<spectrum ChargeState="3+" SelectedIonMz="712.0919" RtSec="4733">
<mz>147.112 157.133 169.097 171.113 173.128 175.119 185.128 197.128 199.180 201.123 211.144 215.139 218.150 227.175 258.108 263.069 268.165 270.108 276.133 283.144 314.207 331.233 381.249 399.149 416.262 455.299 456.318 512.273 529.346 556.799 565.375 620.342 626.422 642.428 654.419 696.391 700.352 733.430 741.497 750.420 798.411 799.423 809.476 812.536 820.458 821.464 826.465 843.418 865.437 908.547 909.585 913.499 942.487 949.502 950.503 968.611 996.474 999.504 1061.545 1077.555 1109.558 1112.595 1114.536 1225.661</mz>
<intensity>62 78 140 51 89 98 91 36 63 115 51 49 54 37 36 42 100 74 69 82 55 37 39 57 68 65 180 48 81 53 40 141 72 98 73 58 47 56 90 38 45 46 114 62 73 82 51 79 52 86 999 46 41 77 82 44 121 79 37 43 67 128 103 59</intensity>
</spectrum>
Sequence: GLLKEIDGSQAIPAVILAIGR
Certainty: secure, 99%
PTMs: none
Formula: C96H168N26O28
Error: +0.8 ppm
Intensity explained: 42%
Backbone bonds with an ion: 12 of 20
Species: Moorella thermoacetica
Observed mass: 2133.254 Da
Order not shown by the fragments: G1-L2, L3-I6, D7-G8, Q10-A11, A18-G20
Peaks accounted for:
909.585 y9
1112.595 b11
268.165 PAV internal
642.428 y6
175.119 y1
741.497 y7
529.346 y5
654.419 b6
626.422 a6
416.262 y4
455.299 y9^2
812.536 y8
556.799 b11^2
171.113 b2
826.465 b8
512.273 b10-H2O^2
913.499 b9
565.375 PAVILA internal
381.249 IPAV internal
Apparently also in the isolation window: VPKLEEIVFQESLGTMLAK [z=3] - y1 147.112, b2 197.128, y2 218.150, y3 331.233, y6 620.342, b6 696.391, y7 733.430, b7 809.476, y8 820.458, b8 908.547, y9 949.502, y10 1077.555

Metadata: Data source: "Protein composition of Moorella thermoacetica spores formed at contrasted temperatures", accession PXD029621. The sample derives from Moorella thermoacetica ATCC 39073. Conditions of this sample: strain: ATCC 39073; material: spores; treatment: sporulation at 55 °C; medium: meat liver agar; extract: total spore protein extract. The digesting enzyme was trypsin. Fragmentation was carried out by HCD, with Exactive Plus as the instrument.